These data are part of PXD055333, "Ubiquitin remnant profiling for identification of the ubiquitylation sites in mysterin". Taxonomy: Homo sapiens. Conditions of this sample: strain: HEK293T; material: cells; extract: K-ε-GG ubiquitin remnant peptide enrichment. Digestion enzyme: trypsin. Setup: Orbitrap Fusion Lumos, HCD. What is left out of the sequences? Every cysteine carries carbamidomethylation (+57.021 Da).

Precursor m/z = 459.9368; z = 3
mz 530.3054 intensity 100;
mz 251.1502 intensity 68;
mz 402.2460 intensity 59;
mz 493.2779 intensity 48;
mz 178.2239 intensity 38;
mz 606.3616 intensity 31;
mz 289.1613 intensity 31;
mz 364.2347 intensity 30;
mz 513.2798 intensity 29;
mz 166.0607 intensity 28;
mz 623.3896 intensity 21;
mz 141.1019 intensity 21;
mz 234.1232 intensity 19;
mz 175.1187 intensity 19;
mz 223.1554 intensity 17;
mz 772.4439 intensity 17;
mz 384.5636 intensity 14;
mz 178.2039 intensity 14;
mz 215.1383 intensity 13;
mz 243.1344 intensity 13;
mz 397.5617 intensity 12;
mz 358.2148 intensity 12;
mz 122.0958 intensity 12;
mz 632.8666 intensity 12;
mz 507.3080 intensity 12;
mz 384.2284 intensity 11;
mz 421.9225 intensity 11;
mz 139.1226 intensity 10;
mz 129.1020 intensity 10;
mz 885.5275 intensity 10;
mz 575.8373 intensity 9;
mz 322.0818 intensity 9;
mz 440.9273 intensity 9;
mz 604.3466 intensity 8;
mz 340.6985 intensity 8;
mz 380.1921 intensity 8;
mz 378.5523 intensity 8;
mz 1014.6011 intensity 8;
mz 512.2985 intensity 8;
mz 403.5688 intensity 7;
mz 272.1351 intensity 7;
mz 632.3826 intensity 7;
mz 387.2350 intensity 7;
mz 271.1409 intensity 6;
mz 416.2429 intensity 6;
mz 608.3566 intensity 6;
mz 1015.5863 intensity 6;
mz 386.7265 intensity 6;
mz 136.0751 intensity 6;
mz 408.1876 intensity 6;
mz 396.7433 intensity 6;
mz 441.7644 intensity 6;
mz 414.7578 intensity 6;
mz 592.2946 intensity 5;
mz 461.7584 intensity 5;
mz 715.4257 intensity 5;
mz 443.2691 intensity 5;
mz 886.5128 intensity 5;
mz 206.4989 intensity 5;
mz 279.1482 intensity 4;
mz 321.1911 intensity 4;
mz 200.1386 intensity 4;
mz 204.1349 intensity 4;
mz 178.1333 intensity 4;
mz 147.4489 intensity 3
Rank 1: IHLEIK(+114.04)QLNR (0.99)
PTMs: a diglycine remnant of ubiquitin on K6
Theoretical neutral mass: 1376.7888 Da
Intensity explained: 56%
Bond coverage: 9 of 9
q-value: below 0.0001
Taxon: Homo sapiens
Measured neutral mass: 1376.789 Da
Peak assignments: 175.1187: y1 | 215.1383: int. LE-CO | 223.1554: a2 | 243.1344: int. LE | 251.1502: b2 | 272.1351: y2-NH3 | 289.1613: y2 | 364.2347: b3 | 380.1921: int. HLE | 386.7265: y5^2 | 402.2460: y3 | 416.2429: b6-NH3^2 | 443.2691: y6^2 | 493.2779: b4 | 512.2985: y4-H2O | 513.2798: y4-NH3 | 530.3054: y4 | 606.3616: b5 | 632.8666: y9^2 | 772.4439: y5 | 885.5275: y6